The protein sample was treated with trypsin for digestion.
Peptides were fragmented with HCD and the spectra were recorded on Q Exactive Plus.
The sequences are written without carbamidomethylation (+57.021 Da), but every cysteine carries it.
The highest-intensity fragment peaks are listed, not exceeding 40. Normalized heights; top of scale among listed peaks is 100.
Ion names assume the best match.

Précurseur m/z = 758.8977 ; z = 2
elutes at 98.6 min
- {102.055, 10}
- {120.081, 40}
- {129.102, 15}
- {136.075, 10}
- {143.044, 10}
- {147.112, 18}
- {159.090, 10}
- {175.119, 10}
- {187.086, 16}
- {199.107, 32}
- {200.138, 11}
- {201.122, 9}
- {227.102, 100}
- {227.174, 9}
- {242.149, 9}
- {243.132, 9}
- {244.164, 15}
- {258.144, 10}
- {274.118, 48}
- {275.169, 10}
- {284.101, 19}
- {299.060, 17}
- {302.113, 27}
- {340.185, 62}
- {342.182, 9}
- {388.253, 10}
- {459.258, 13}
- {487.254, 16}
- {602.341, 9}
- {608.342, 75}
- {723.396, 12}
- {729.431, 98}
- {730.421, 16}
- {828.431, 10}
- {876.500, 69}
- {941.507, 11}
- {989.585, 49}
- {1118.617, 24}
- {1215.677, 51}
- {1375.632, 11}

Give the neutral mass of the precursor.
1515.781 Da = 2 × (m/z − 1.00728).

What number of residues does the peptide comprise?
Residue count: 12.

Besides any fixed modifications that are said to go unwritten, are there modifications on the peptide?
No, there is none to report.

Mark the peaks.
internal PE	227.102
y6	729.431
y10^2	608.342
y7	876.500
internal PEL	340.185
y10	1215.677
y8	989.585
a2	274.118
F immonium	120.081
internal PE-CO	199.107
b2	302.113
y9	1118.617
b2-H2O	284.101
y1	147.112
internal PELF	487.254
y1-H2O	129.102
E immonium	102.055
y2	275.169
y3	388.253
W immonium	159.090
y2-NH3	258.144
internal LQ	242.149
internal PML	342.182
internal LL	227.174
internal EL	243.132

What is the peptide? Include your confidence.
1. DWPELFPMLLQK - 0.99

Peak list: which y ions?
y1, y2, y3, y6, y7, y8, y9 and y10.